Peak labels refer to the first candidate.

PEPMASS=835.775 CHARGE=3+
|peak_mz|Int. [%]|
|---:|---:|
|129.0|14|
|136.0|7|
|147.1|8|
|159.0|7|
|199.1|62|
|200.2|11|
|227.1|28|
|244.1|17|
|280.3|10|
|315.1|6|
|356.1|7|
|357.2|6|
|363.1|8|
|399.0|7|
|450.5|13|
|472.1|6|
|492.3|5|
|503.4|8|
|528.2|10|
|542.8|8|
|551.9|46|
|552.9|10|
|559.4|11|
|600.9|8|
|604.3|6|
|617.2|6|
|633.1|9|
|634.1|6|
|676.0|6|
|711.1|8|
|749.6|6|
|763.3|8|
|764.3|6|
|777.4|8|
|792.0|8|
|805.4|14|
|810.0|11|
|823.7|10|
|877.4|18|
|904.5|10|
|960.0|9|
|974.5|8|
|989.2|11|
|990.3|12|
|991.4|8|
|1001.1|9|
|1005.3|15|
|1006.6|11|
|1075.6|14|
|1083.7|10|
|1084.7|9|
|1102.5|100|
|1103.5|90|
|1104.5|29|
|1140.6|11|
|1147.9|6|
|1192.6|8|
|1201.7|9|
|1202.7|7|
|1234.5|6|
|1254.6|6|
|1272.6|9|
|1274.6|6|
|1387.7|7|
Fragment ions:
y1 +K	147.1
y7	805.4
y8 +V	904.5
y9²⁺ +T	503.4
y10 +P	1102.5
y10²⁺	551.9
y11 +V	1201.7
y12 +A	1272.6
y13 +D	1387.7
y20²⁺	1075.6
b2 +LL	227.1
b3 +E	356.1
b5 +GD	528.2
b8 +SFD	877.4
b9 +L	990.3
b11²⁺ +QD	617.2
y1-H2O	129.0
a2	199.1
b9 iso1	991.4
y11 iso1	1202.7
Proposed peptides:
1) LLEGDSFDLQDAVPTVTTQTVKK (confidence 0.99)
PTMs: none | Formula: C110H181N27O39 | Bond coverage: 13 of 22 | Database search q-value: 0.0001 | Observed mass: 2504.303 Da | Residues whose order the peaks leave open: G4-D5, S6-D8, T17-K22

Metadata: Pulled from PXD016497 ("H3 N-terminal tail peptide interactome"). The sample comes from Xenopus laevis. Recorded for this sample: material: egg extract; extract: biotinylated H3.3 N-terminal tail peptide pull-down, streptavidin beads. The enzyme used for digestion was trypsin. Instrument = Orbitrap Fusion; fragmentation = HCD. Fragment tolerance: 0.5 m/z.